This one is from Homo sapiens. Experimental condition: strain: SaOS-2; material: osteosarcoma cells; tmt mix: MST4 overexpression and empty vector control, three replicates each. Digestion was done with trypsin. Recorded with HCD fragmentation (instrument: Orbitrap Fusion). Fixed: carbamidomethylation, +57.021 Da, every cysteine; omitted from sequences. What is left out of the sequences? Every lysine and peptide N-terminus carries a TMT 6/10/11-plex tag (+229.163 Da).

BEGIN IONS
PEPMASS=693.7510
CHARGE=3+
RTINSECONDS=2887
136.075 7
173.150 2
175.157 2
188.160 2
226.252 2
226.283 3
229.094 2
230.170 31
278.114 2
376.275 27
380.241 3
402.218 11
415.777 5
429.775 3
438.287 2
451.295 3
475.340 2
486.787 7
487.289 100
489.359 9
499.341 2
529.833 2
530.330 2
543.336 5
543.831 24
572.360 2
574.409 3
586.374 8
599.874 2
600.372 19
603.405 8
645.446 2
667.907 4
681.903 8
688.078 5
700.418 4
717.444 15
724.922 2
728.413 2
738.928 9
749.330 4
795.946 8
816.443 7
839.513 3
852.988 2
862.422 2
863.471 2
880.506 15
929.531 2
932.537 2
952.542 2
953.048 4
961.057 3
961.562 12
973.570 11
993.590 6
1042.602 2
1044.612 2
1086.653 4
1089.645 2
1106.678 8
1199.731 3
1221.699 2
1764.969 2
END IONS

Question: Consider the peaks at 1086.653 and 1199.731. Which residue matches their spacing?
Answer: They sit 113.078 apart, and that matches leucine or isoleucine (L/I) (residue mass 113.084).

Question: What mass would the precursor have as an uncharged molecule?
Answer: 2078.231 Da, the result of (m/z minus 1.00728) times 3.

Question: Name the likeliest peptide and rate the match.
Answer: GDKVDILYNNIK - very strong

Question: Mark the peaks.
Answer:
376.275: y1
489.359: y2
603.405: y3
717.444: y4
880.506: y5
993.590: y6
1106.678: y7
1221.699: y8
839.513: y10^2
402.218: b2
380.241: b3^2
429.775: b4^2
973.570: b5
487.289: b5^2
1086.653: b6
543.831: b6^2
1199.731: b7
600.372: b7^2
681.903: b8^2
738.928: b9^2
795.946: b10^2
586.374: y3-NH3
700.418: y4-NH3
1089.645: y7-NH3
688.078: precursor-NH3^3
229.094: int(NN)
278.114: int(YN)
572.360: int(DKV)
136.075: imm. Y
230.170: whole tag

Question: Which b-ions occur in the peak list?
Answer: b2, b3, b4, b5, b6, b7, b8, b9 and b10.